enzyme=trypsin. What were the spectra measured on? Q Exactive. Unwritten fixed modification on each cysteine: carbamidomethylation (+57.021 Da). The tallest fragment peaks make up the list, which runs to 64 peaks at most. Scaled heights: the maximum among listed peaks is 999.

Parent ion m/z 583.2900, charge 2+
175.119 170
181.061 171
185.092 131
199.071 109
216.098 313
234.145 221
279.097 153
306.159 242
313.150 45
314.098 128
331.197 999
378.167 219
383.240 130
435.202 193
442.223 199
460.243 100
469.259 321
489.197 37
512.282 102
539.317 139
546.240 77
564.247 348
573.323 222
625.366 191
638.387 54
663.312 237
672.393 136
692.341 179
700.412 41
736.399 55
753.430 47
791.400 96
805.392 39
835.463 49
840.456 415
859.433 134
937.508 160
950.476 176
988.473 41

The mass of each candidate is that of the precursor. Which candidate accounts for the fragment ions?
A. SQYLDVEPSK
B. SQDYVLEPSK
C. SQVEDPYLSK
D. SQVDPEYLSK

Candidate B. Matching the b and y ions to the spectrum gives 5 for A, 8 for B, 3 for C and 4 for D.

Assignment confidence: 99%
Annotated peaks: 199.071 b2-NH3; 216.098 b2; 234.145 y2; 314.098 b3-NH3; 331.197 y3; 378.167 int. DYV; 460.243 y4; 573.323 y5; 672.393 y6; 835.463 y7; 950.476 y8